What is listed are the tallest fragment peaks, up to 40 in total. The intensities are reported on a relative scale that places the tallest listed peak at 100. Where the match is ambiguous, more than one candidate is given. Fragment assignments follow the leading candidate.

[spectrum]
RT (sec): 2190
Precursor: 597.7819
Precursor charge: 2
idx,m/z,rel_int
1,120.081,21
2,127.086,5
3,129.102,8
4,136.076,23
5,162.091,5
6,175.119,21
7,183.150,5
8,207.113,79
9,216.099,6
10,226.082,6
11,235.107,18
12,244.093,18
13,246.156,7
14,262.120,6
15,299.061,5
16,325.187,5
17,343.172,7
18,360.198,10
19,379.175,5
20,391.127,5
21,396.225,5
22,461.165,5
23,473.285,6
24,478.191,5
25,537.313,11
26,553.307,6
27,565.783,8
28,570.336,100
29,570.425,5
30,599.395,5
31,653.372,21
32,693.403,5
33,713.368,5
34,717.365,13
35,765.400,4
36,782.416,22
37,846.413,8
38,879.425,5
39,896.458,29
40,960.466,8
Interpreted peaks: y1 175.119; y2 246.156; y3 360.198; y4 473.285; y5 570.336; y6 717.365; y7 846.413; y8 960.466; b2 235.107; b4 478.191; y3-NH3 343.172; y5-NH3 553.307; y6-CH4SO 653.372; y7-CH4SO 782.416; y8-CH4SO 896.458; b4-NH3 461.165; a2 207.113; precursor-CH4SO++ 565.783; int(NE-CO) 216.099; int(NE-H2O) 226.082; int(NE) 244.093; int(FN) 262.120; int(PIN) 325.187; int(NEM(ox)) 391.127; int(PINA) 396.225; immonium F 120.081
Interpretation: SFNEM(ox)PINAR
P(correct): 99%
PTMs: oxidation on M5
Elemental formula: C50H79N15O17S
From protein: Coatomer subunit gamma (PTSG_11077, F2US27)
Protein positions: 29-38
Species: Salpingoeca rosetta
Precursor neutral mass: 1193.549 Da
Residues the ladder does not order: S1-F2

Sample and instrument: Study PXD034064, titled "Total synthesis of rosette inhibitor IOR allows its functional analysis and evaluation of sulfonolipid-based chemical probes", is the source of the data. Protease used: trypsin.